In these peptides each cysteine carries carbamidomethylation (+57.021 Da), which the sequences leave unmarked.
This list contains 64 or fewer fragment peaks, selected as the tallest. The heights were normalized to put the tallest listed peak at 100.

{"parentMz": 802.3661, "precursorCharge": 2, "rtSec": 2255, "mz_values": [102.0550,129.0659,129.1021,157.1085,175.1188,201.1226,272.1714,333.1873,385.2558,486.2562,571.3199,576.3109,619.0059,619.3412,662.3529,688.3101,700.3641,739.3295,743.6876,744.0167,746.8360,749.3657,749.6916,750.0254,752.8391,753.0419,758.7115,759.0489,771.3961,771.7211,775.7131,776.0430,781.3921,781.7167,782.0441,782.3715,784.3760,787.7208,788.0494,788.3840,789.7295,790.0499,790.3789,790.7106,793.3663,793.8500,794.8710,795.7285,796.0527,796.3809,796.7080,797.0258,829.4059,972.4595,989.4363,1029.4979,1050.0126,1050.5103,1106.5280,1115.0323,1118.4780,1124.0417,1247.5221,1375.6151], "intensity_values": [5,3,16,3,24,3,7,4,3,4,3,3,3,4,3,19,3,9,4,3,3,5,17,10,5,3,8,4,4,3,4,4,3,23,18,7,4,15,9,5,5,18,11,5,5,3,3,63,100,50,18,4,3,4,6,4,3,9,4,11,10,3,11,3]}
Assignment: VEKEECEEGEIPR (secure)
PTMs: only the fixed ones | Chemical formula: C65H106N18O27S | Monoisotopic mass: 1602.7196 Da | Explained intensity: 19% | Bond coverage: 11 of 12 | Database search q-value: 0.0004 | Neutral mass: 1602.718 Da | Residues whose order the peaks leave open: G9-E10
What each peak is:
y1: 175.12
y2: 272.17
y3: 385.26
y5: 571.32
y6: 700.36
y7: 829.41
y8: 989.44
y9: 1118.48
y10: 1247.52
y11: 1375.62
y11²⁺: 688.31
y12²⁺: 752.84
b4: 486.26
y1-H2O: 157.11
a2: 201.12
precursor-H2O²⁺: 793.37
precursor-NH3²⁺: 793.85
E immonium: 102.06

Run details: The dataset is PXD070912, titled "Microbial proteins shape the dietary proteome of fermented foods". Sample conditions: material: tempeh; extract: SDS lysate, S-Trap tryptic peptides. Digestion: trypsin. Acquisition details: instrument Orbitrap Exploris 480, fragmentation HCD.